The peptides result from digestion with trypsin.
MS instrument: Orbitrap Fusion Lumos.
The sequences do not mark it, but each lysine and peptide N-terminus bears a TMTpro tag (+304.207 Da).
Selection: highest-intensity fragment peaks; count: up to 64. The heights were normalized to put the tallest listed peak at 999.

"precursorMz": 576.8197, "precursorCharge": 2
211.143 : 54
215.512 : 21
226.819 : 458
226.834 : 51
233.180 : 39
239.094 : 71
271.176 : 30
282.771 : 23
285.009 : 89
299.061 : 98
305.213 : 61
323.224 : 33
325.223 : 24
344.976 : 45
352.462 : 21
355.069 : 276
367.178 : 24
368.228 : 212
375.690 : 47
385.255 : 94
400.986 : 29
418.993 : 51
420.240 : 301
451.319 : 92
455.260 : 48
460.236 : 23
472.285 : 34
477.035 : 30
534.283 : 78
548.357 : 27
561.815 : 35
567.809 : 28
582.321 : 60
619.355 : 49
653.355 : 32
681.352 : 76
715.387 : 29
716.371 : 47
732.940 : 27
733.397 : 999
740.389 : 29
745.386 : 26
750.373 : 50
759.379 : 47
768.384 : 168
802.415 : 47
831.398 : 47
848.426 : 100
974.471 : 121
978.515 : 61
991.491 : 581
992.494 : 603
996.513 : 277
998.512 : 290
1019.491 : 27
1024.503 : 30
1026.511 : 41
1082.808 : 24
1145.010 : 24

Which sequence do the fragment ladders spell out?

The precursor is at m/z 576.8197, its charge is 2+, and its neutral mass is 1151.625 Da.

From a start of water plus a proton (19.018), the y ions read from the C-terminal end:
y(n) 385.255: +366.237 = a gap (residues unknown)
y(n) 472.285: +87.030 = S
y(n) 619.355: +147.070 = F
y(n) 733.397: +114.042 = N
From the last y ion to the intact peptide (MH+): 419.24 = tentatively D, after taking off the terminal +304.21

The b ions, taken from the N-terminus, build up from a proton (1.007):
b1 420.240: +419.233 = tentatively D, after taking off the terminal +304.21
b2 534.283: +114.043 = N
b3 681.352: +147.069 = F
b4 768.384: +87.032 = S
b6 978.515: +210.131 = possibly L/I + P
MH+ minus water minus the last b ion: 156.11 = R

Sequence with mass gaps: (419.233 Da)NFS(210.131 Da)R.

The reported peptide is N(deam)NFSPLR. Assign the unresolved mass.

The gap of 419.233 is (tmtpro)-N(deam), calculated 419.234.
The gap of 210.131 is PL, calculated 210.137.
The whole peptide comes to 1151.626 Da, against 1151.625 measured.

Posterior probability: 99%
Identified fragments:
y2-NH3 271.176
tag ion 305.213
y3-NH3 368.228
y3 385.255
b1 420.240
y4-NH3 455.260
y4 472.285
b2 534.283
precursor-H2O^2 567.809
y5 619.355
a3 653.355
b3 681.352
y6-H2O 715.387
y6-NH3 716.371
y6 733.397
a4 740.389
b4-H2O 750.373
b4 768.384
b6 978.515